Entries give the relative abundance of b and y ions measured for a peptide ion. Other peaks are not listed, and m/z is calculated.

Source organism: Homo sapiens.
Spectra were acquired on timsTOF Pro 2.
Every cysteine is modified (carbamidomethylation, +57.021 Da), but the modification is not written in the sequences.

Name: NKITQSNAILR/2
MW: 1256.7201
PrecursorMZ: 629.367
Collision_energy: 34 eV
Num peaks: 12
243.145 64 b2
288.203 34 y2
356.229 46 b3
401.287 29 y3
457.277 24 b4
472.324 7 y4
586.367 21 y5
673.399 100 y6
801.458 31 y7
902.505 45 y8
1015.589 55 y9
1143.684 35 y10

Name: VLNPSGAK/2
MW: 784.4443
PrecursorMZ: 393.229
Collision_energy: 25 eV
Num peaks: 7
218.150 54 y2
275.171 100 y3
362.203 85 y4
459.256 58 y5
568.309 50 b6
573.299 77 y6
686.383 65 y7

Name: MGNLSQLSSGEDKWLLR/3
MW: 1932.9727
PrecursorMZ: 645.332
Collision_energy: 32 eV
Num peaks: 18
303.112 46 b3
503.228 10 b5
508.780 30 y8²⁺
552.296 38 y9²⁺
587.366 22 y4
595.812 100 y10²⁺
631.287 26 b6
652.354 21 y11²⁺
715.461 11 y5
744.371 20 b7
759.899 54 y13²⁺
830.488 9 y6
873.463 39 y15²⁺
901.973 47 y16²⁺
1016.552 41 y8
1103.584 21 y9
1190.616 41 y10
1303.700 38 y11